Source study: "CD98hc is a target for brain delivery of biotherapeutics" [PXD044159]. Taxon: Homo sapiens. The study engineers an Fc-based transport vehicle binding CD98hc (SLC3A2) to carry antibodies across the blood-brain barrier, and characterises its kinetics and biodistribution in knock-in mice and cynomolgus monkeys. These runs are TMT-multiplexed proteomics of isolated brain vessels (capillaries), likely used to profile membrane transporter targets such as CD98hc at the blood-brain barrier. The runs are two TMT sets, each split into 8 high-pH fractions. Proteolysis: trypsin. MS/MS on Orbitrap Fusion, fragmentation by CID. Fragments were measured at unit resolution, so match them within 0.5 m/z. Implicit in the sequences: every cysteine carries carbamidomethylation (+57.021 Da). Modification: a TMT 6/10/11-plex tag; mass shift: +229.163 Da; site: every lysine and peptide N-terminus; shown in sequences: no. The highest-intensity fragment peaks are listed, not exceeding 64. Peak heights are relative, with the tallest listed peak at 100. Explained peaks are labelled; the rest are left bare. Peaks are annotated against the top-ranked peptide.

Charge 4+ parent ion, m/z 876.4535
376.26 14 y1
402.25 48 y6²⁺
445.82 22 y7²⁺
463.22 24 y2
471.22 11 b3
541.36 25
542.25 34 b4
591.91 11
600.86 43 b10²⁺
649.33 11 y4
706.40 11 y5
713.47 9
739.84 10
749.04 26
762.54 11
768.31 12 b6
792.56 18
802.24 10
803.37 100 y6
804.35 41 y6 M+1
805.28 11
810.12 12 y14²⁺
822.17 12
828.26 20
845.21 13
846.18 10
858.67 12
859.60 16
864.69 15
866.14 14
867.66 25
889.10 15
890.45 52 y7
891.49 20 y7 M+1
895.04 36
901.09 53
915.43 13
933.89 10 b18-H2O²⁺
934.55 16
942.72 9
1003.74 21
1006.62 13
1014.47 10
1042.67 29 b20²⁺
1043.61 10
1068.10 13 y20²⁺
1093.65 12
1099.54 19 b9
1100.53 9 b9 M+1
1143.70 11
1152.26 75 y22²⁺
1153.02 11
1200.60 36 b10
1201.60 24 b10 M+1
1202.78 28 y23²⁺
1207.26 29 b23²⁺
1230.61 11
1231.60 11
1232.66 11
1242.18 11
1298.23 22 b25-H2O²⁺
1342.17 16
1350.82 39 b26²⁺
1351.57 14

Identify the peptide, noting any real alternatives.
AGLAPETTETPAGASETAQATDLSLSPGGESK - 0.99

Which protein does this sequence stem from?
Proline-rich transmembrane protein 2 (PRRT2, Q7Z6L0), residues 65 to 96.

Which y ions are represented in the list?
y1, y2, y4, y5, y6, y7, y14, y20, y22 and y23.

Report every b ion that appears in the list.
b3, b4, b6, b9, b10, b20, b23 and b26.